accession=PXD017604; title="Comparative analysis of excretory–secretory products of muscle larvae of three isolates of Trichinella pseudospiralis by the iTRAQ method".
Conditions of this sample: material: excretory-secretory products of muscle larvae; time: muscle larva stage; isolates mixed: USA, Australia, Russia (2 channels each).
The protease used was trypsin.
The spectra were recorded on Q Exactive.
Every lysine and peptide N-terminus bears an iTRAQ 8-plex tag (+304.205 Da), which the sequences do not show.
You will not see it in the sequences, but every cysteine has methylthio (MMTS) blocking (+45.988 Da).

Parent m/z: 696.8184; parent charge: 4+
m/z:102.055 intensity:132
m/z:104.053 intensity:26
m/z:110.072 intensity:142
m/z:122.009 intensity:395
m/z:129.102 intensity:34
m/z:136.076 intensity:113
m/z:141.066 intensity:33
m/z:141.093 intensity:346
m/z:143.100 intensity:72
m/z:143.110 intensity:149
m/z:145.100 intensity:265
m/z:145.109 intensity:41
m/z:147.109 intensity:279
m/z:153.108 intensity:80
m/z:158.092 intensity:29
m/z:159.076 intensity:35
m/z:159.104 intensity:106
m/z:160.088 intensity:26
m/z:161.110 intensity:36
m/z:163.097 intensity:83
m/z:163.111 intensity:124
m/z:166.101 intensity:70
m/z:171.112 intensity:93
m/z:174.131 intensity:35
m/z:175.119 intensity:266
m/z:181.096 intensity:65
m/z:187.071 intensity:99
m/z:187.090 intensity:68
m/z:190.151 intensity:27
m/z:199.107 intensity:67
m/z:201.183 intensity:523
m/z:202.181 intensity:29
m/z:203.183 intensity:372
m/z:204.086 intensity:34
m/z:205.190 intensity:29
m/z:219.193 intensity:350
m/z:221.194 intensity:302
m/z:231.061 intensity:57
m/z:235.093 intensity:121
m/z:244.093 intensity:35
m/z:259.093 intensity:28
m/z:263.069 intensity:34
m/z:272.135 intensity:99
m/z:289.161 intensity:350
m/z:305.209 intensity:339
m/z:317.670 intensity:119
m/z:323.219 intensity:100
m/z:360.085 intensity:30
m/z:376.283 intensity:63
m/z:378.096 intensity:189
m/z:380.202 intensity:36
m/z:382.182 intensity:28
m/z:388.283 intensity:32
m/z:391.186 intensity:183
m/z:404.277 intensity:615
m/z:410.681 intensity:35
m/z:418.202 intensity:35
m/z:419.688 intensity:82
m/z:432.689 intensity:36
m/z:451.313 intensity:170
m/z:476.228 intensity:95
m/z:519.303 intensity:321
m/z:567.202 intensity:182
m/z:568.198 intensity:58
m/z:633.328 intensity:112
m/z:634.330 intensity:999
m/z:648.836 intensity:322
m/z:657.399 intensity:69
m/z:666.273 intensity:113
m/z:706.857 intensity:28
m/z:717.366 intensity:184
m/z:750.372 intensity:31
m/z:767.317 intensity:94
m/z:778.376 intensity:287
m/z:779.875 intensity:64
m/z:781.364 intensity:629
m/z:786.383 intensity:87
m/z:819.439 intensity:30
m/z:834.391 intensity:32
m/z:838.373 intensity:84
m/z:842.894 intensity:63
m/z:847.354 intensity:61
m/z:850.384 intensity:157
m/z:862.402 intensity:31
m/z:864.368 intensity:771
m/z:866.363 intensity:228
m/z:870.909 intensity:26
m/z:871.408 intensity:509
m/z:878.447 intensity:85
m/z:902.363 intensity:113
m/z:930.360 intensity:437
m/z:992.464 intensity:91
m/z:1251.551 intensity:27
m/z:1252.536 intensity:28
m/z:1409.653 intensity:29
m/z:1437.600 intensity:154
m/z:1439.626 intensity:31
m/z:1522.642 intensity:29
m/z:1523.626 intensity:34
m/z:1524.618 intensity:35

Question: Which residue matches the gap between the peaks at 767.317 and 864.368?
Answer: The gap equals 97.051 and corresponds to proline (P), which has a residue mass of 97.053.

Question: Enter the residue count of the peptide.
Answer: It has 19 residues.

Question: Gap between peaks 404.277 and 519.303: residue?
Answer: Measured gap 115.026 versus residue mass 115.027: a match to aspartate (D).

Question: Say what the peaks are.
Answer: 175.12 y1 +R; 289.16 y2 +N; 418.20 y3 +E; 567.20 y4 +C; 666.27 y5 +V; 767.32 y6 +T; 864.37 y7 +P; 432.69 y7(2+); 648.84 y8(2+) +K; 778.38 y11(2+) +GSD; 842.89 y12(2+) +E; 871.41 y13(2+) +G; 404.28 b1 +V; 519.30 b2 +D; 634.33 b3 +D; 781.36 b4 +M(ox); 930.36 b5 +C; 158.09 y1-NH3; 272.14 y2-NH3; 847.35 y7-NH3; 834.39 y12-NH3(2+); 862.40 y13-H2O(2+); 717.37 b4-CH4SO; 866.36 b5-CH4SO; 376.28 a1; 902.36 a5; 159.08 int. GE-CO; 171.11 int. IG; 181.10 int. PT-H2O; 187.07 int. GE; 199.11 int. PT; 231.06 int. DD; 244.09 int. EN; 263.07 int. DM(ox); 378.10 int. DDM(ox); 102.06 imm E; 104.05 imm M; 305.21 cleaved tag

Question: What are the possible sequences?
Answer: VDDM(ox)CIGEGSDKPTVCENR - 99%

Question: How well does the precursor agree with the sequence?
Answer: We calculate m/z 696.8202, so the error is -2.6 ppm.

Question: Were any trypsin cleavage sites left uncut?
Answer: No.

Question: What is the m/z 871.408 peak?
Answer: m/z 871.408 = y13(2+); the last 13 residues (GEGSDKPTVCENR), charge 2+.